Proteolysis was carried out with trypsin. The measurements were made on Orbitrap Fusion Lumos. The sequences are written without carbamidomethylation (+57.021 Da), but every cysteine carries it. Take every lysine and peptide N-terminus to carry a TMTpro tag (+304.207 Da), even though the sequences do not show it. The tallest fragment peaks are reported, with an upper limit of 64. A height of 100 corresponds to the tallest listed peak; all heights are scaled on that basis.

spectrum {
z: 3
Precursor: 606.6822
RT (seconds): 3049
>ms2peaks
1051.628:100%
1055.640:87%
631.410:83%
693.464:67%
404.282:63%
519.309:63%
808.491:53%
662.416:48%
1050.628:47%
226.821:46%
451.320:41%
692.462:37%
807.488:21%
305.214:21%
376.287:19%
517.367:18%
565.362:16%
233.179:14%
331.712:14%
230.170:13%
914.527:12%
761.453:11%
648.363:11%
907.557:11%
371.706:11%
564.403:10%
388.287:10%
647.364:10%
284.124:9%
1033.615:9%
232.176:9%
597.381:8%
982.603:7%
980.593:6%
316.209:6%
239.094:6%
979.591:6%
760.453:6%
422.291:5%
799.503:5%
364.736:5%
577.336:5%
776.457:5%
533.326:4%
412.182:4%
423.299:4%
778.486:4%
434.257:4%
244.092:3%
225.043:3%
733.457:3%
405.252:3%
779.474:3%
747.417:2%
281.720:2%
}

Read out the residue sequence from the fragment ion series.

Precursor neutral mass is 1817.025 Da (m/z 606.6822, charge state 3+).

y ions read from the C-terminal end; the starting point is water plus a proton (19.018):
y1 451.320: +432.302 = K(+304.21)
y2 565.362: +114.042 = N
y3 662.416: +97.054 = P
y4 776.457: +114.041 = N
End of the y ladder to MH+: 1041.58 = unidentified residues

b-ion series, N-terminus onward, starting at 1.007 (a proton):
b1 404.282: +403.275 = V with the terminal +304.21
b2 517.367: +113.085 = L/I
b3 631.410: +114.043 = N
b5 799.503: +168.093 = a gap (could be A + P, in either order)
b6 914.527: +115.024 = D

Across the two ladders, b 914.527 to the complement of y 776.457: 128.06 = Q

Together the steps give VLN{168.093}DQNPNK, with each open stretch written as its mass. I and L are not distinguished.

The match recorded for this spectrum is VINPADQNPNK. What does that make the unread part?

168.093 Da is PA, whose residues add up to 168.090.
Total: 1817.029 Da calculated, 1817.025 Da from the precursor.

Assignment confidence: 99%
Marked peaks: 631.410 [b3], 404.282 [b1], 662.416 [y3], 451.320 [y1], 305.214 [intact tag], 376.287 [a1], 517.367 [b2], 565.362 [y2], 331.712 [y3^2+], 914.527 [b6], 284.124 [internal PAD], 799.503 [b5], 776.457 [y4], 412.182 [internal PADQ]